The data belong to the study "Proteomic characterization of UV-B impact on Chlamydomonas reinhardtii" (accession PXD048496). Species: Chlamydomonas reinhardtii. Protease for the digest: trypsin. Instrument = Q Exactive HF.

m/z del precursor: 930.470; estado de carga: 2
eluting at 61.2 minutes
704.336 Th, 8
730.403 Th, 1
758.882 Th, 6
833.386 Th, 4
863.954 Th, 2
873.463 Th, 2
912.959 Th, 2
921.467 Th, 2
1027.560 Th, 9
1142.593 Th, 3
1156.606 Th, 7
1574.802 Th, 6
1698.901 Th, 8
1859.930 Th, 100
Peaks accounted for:
* 1027.560 = y9
* 1156.606 = y10 +E
* 1574.802 = y13 +RFD
* 704.336 = b6
* 833.386 = b7 +E
* 1142.593 = b10 +PVL
* 758.882 = b13^2 +SMR
* 863.954 = b15^2 +PL
* 921.467 = parent-H2O^2
* 1859.930 = parent
Best candidate: GIDRFDEPVLSMRPLD, probability 0.90
Mods: none
Bonds covered: 6 of 15
From protein: Photosystem II CP43 reaction center protein (psbC, P10898)
Taxon: Chlamydomonas reinhardtii
Precursor neutral mass: 1858.925 Da